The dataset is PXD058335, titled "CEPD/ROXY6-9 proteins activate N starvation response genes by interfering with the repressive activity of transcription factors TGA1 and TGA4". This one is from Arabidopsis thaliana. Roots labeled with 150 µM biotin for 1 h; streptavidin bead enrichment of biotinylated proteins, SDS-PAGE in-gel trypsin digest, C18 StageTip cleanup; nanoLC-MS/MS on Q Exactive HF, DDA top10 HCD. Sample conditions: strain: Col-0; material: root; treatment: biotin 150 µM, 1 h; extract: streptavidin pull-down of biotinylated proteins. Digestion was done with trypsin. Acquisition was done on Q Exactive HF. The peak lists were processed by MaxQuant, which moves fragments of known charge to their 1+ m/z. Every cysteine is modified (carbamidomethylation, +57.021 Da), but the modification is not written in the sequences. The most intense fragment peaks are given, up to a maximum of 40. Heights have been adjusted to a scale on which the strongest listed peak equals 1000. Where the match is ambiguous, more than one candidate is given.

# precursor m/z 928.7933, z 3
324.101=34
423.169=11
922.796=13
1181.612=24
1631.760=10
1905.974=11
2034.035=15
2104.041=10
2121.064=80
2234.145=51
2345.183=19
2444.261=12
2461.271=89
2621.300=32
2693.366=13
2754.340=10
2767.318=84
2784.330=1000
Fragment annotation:
ion	m/z
b2+	324.101
b3+	423.169
parent-H2O+++	922.796
y20++	1181.612
y16+	1905.974
y17+	2034.035
y18-NH3+	2104.041
y18+	2121.064
y19+	2234.145
y20-NH3+	2345.183
y21-NH3+	2444.261
y21+	2461.271
y22+	2621.300
Likeliest peptide: YCVQLSQIQAQISALEEQLQQIR with a calcium ion in place of two protons (+37.947 Da) (unlocalised), probability 40%; or something unlisted, probability 60%
Observed mass: 2783.358 Da